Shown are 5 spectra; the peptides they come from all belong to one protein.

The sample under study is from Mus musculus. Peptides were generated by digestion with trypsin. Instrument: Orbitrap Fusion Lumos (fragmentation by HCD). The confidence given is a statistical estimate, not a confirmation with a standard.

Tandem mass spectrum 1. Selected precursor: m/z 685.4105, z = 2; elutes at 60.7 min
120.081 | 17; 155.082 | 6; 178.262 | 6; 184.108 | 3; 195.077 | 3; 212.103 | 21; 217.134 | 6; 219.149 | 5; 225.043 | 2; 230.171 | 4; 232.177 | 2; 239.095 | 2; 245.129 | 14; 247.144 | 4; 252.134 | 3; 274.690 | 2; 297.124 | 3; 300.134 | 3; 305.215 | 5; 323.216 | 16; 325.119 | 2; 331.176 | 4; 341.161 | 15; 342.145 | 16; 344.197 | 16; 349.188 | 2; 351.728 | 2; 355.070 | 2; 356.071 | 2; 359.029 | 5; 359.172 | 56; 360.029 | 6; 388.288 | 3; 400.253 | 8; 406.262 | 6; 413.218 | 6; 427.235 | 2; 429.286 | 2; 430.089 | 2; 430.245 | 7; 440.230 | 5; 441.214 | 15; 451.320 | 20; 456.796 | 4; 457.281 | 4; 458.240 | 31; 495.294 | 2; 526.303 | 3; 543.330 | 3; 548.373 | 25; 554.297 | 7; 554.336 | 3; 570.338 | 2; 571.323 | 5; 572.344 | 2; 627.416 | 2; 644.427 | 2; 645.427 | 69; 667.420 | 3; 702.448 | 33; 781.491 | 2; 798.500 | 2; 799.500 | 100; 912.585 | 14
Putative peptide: NPFVLPGPPK(+304.21)
Posterior probability: 99%
Assignments: imm(F) = 120.081, internal PG = 155.082, a2 = 184.108, b2-NH3 = 195.077, b2 = 212.103, internal PF-CO = 217.134, internal FV-CO = 219.149, internal PF = 245.129, internal FV = 247.144, internal PGP = 252.134, cleaved tag = 305.215, a3 = 331.176, b3-H2O = 341.161, b3-NH3 = 342.145, internal PFV = 344.197, internal PGPP = 349.188, b3 = 359.172, y5++ = 400.253, a4 = 430.245, b4-H2O = 440.230, b4-NH3 = 441.214, y1 = 451.320, y6++ = 456.796, internal PFVL = 457.281, b4 = 458.240, a5 = 543.330, y2 = 548.373, b5-NH3 = 554.297, internal PFVLP = 554.336, b5 = 571.323, y3-H2O = 627.416, y3 = 645.427, y4 = 702.448, y5 = 799.500, y6 = 912.585

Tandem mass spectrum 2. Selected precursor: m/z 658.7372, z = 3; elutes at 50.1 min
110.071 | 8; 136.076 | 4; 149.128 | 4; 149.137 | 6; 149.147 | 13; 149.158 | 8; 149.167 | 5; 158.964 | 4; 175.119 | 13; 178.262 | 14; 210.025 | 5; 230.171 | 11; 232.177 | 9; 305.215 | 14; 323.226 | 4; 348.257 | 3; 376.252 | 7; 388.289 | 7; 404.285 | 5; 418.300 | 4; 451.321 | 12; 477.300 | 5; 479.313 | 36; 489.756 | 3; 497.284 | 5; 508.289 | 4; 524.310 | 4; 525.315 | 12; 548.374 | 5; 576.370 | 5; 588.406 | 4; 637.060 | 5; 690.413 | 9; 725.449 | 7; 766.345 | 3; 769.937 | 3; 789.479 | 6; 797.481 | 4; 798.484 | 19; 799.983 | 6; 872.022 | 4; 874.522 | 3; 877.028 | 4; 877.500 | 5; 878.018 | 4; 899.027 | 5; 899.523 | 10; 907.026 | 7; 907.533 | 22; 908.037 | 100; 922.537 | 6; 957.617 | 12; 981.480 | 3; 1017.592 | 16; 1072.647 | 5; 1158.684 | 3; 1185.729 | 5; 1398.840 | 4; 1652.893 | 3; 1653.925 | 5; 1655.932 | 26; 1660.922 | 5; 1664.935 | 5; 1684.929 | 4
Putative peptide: (+304.21)-ATVNVLDK(+304.21)PGPVR
Posterior probability: 99%
Assignments: y1 = 175.119, cleaved tag = 305.215, a1 = 348.257, b1 = 376.252, b2 = 477.300, y6++ = 479.313, y5-NH3 = 508.289, y5 = 525.315, a3 = 548.374, b3 = 576.370, b4 = 690.413, b8++ = 725.449, b5 = 789.479, y12++ = 799.983, y6 = 957.617, b7 = 1017.592, y7 = 1072.647, y8 = 1185.729, y10 = 1398.840

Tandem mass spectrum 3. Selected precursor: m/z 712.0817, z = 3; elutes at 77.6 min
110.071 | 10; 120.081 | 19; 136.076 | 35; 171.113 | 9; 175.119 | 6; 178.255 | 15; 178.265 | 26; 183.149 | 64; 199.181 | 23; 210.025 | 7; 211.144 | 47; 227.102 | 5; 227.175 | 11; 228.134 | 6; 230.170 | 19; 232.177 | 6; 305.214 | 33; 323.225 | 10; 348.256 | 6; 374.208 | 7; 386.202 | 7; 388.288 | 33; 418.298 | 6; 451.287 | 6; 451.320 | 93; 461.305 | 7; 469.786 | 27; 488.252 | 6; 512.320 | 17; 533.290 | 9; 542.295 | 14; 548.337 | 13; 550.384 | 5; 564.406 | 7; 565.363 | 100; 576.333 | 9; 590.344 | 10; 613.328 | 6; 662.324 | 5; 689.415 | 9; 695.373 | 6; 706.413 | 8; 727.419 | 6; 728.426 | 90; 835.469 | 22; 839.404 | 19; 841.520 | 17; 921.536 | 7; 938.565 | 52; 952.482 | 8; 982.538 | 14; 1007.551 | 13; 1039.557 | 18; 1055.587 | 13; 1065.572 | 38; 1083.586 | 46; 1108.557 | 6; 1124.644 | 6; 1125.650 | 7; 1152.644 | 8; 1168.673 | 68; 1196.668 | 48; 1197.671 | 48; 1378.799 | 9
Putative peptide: LLERPPEFTLPLYNK(+304.21)
Posterior probability: 99%
Assignments: imm(F) = 120.081, imm(Y) = 136.076, internal LP-CO = 183.149, a2 = 199.181, internal LP = 211.144, internal PE = 227.102, b2 = 227.175, cleaved tag = 305.214, internal PLY = 374.208, y1 = 451.320, y5++ = 469.786, internal PLYN = 488.252, b4 = 512.320, b9-H2O++ = 533.290, b9++ = 542.295, y2-NH3 = 548.337, y2 = 565.363, y3 = 728.426, b7 = 835.469, y5-NH3 = 921.536, y5 = 938.565, b8 = 982.538, a9 = 1055.587, b9-H2O = 1065.572, b9 = 1083.586, a10 = 1168.673, b10 = 1196.668, b10 isotope = 1197.671

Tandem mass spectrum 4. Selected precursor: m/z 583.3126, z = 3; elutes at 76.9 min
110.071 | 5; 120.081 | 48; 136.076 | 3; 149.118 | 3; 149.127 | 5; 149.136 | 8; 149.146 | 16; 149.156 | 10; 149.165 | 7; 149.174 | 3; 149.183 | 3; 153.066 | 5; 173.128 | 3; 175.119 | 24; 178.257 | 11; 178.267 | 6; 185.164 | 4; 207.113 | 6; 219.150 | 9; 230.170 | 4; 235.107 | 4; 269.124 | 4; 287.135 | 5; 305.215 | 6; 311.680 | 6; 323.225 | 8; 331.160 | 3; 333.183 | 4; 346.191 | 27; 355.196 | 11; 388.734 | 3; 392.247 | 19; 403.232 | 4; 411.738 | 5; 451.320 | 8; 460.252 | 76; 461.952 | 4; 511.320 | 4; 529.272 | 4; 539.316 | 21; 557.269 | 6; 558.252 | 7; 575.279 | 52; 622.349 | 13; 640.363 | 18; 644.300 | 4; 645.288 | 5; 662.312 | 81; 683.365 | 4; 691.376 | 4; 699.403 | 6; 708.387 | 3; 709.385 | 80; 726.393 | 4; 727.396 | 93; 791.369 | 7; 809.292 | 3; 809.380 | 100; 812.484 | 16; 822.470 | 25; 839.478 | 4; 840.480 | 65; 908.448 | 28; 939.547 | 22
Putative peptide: (+304.21)-SFTSLVFSN(+0.98)GVER
Posterior probability: 99%
Assignments: imm(F) = 120.081, y1 = 175.119, internal FS-CO = 207.113, internal FS = 235.107, y2-NH3 = 287.135, cleaved tag = 305.215, b1 = 392.247, y3 = 403.232, y4 = 460.252, a2 = 511.320, b2 = 539.316, y5-H2O = 557.269, y5-NH3 = 558.252, y5 = 575.279, b3-H2O = 622.349, b3 = 640.363, y6-H2O = 644.300, y6-NH3 = 645.288, y6 = 662.312, a4 = 699.403, b4-H2O = 709.385, b4 = 727.396, y7-H2O = 791.369, y7 = 809.380, a5 = 812.484, b5-H2O = 822.470, b5 = 840.480, y8 = 908.448, b6 = 939.547

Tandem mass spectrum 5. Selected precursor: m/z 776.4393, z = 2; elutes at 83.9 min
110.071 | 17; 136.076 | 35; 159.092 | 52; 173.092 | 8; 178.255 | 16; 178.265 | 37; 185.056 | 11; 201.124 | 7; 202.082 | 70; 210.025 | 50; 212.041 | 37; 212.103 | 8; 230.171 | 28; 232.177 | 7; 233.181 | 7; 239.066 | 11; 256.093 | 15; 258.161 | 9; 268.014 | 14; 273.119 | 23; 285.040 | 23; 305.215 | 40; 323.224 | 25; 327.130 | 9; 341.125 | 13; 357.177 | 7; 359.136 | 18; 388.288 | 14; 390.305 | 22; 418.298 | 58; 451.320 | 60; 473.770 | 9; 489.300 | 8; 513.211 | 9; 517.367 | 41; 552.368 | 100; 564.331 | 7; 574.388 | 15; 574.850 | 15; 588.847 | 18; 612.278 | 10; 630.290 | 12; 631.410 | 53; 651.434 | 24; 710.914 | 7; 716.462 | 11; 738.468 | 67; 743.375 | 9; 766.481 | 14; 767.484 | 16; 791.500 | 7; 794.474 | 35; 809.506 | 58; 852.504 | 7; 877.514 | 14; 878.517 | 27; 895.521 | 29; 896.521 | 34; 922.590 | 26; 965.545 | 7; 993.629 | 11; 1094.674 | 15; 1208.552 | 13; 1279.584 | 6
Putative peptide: GDWVTALASVTK(+304.21)
Posterior probability: 99%
Assignments: imm(W) = 159.092, cleaved tag = 305.215, b3-H2O = 341.125, b3 = 359.136, y1 = 451.320, y2 = 552.368, b6-H2O = 612.278, b6 = 630.290, y3 = 651.434, y4 = 738.468, b7 = 743.375, y5-H2O = 791.500, y5 = 809.506, y6 = 922.590, y7 = 993.629, y8 = 1094.674

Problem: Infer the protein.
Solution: Titin (Ttn, A2ASS6).